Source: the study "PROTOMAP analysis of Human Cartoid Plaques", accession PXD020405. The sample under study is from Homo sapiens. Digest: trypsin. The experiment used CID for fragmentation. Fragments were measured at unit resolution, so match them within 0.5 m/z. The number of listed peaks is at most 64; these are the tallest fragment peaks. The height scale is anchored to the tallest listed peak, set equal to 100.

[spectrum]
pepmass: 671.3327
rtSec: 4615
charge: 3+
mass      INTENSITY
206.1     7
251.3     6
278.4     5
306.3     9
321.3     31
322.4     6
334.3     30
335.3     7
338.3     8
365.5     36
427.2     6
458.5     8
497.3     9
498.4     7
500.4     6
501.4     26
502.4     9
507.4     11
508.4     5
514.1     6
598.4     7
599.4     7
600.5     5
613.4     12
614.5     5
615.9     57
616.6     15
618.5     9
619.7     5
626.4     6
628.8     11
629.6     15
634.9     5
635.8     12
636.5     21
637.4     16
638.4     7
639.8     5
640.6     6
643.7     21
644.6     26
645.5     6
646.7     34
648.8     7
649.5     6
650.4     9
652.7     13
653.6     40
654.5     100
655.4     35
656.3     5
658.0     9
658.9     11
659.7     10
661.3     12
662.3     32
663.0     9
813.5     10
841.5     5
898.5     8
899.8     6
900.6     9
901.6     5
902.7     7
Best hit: IGGDRND(cam)ITLSGLESDHR 30% or IGGD(cam)RNDITLSGLESDHR 20% or (cam)-IGGDRNDITLSGLESDHR 10%
The fragments leave the site open.
Observed mass: 2010.976 Da
Fragment assignments, assuming the first: 613.4 is b6, 507.4 is y9++, 628.8 is b12++, 813.5 is y7, 497.3 is y4-NH3, 900.6 is y8, 898.5 is b8, 427.2 is y3, 626.4 is y5-NH3, 500.4 is b9++, 901.6 is y8 isotope